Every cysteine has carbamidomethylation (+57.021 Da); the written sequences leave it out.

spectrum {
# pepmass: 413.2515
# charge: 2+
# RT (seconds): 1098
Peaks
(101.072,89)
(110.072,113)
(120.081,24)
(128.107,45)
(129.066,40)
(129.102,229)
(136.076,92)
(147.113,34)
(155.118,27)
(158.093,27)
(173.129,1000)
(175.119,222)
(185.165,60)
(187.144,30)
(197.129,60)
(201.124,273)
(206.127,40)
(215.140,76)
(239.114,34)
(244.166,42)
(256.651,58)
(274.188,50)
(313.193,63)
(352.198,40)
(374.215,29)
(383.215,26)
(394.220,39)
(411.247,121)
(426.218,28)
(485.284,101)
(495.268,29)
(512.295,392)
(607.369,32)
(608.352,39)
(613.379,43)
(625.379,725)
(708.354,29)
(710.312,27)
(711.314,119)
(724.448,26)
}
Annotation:
175.119 → y1 +R
274.188 → y2 +V
411.247 → y3 +H
512.295 → y4 +T
256.651 → y4^2+
625.379 → y5 +I
313.193 → y5^2+
724.448 → y6 +V
201.124 → b2 +TV
158.093 → y1-NH3
394.220 → y3-NH3
495.268 → y4-NH3
607.369 → y5-H2O
608.352 → y5-NH3
173.129 → a2
187.144 → int(IT-CO)
197.129 → int(IT-H2O)
215.140 → int(IT)
239.114 → int(TH)
352.198 → int(ITH)
110.072 → immonium H
Suggested sequence: TVITHVR
Match probability: 99%
Alternatives: none in contention
PTMs: none
Mass error: +1.9 ppm
Share of listed intensity explained: 75%
Backbone bonds with an ion: 6 of 6
Neutral mass: 824.488 Da

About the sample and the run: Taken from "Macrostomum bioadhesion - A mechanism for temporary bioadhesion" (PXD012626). Source species: Macrostomum lignano. Experimental condition: strain: DV1; material: tail tissue; extract: deglycosylated. Enzyme used for proteolysis: trypsin. The mass spectrometer used was Q Exactive, with HCD as the fragmentation method.